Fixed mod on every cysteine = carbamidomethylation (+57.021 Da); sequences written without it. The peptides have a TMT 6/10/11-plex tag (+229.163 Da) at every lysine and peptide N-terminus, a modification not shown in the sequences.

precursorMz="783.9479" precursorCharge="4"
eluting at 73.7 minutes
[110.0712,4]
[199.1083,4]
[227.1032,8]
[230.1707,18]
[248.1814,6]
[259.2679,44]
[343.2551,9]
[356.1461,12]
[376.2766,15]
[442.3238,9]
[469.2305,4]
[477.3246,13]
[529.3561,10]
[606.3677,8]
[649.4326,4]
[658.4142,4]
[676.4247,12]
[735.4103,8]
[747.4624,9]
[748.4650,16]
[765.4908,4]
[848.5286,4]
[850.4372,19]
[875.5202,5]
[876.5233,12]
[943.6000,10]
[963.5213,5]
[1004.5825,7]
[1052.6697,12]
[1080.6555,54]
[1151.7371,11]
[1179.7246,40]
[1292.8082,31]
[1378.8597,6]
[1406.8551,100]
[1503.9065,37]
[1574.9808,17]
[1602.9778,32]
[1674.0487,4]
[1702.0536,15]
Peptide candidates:
- NIKEHVINPVVPEELIDEETK (confidence 98%)
Mods: only the fixed ones; Calculated mass: 3131.7687 Da; Precursor mass error: -2.0 ppm; Bond coverage: 14 of 20; Protein: S-adenosylmethionine synthase (metK, P54419); Organism: Bacillus subtilis; Observed mass: 3131.762 Da; Order not shown by the fragments: N1-E4, P12-L15
What each peak is:
imm. H 110.0712
PE-CO internal 199.1083
PE internal 227.1032
cleaved tag 230.1707
PEE internal 356.1461
y1 376.2766
PEEL internal 469.2305
y2 477.3246
y3 606.3677
y4 735.4103
y5 850.4372
b4 943.6000
y6 963.5213
a5 1052.6697
b5 1080.6555
a6 1151.7371
b6 1179.7246
b7 1292.8082
a8 1378.8597
b8 1406.8551
b9 1503.9065
a10 1574.9808
b10 1602.9778
a11 1674.0487
b11 1702.0536

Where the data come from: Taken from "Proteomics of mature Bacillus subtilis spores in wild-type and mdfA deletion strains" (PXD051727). Species of origin: Bacillus subtilis PY79. The study asks how metabolic differentiation during sporulation, which depends on the mdfA (yjbA) gene, affects the proteome of mature Bacillus subtilis spores. Wild-type and mdfA deletion spores were labelled with two TMT10plex tags (129C and 130N), combined, and split into eight high-pH reversed-phase fractions. Sample details: strain: PY79; material: mature spores; extract: high pH reversed-phase peptide fraction; fraction: 4. Digestion enzyme: trypsin. Measured on Orbitrap Fusion.